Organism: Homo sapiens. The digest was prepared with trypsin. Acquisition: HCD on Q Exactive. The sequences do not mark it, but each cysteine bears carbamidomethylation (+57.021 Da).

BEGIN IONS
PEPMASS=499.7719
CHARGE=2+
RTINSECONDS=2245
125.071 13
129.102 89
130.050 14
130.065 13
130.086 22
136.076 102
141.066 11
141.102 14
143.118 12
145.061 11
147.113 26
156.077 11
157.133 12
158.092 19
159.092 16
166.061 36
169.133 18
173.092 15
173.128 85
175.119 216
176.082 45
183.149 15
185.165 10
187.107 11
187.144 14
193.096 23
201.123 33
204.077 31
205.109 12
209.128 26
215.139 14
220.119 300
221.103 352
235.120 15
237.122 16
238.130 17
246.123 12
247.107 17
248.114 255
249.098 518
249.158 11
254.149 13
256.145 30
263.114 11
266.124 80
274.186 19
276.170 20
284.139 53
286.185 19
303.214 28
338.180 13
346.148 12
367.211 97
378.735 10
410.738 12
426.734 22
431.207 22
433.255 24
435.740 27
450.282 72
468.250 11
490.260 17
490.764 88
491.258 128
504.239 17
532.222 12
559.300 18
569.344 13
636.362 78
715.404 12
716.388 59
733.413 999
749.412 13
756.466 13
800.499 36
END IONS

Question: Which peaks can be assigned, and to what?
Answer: y1+ +R 175.119, y2+ +K 303.214, y3+ +F 450.282, y4+ +W 636.362, y5+ +P 733.413, y5++ 367.211, y6++ +H 435.740, b2+ +QH 266.124, y1-NH3+ 158.092, y2-NH3+ 286.185, y3-NH3+ 433.255, y5-NH3+ 716.388, b2-H2O+ 248.114, b2-NH3+ 249.098, b3-NH3+ 346.148, a2+ 238.130, parent-H2O++ 490.764, parent-NH3++ 491.258, int. HP 235.120, int. PW-CO 256.145, int. FK 276.170, int. PW 284.139, int. PWF 431.207, int. PWFK 559.300, W immonium 159.092

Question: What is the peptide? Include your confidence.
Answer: QHPWFKR - 99%

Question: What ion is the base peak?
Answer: You are looking at y5+ at m/z 733.413, which corresponds to the last 5 residues (PWFKR), charge 1+.

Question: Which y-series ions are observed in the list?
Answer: y1, y2, y3, y4, y5 and y6.

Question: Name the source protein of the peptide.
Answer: Alpha-crystallin A chain (CRYAA, P02489), residues 6 to 12.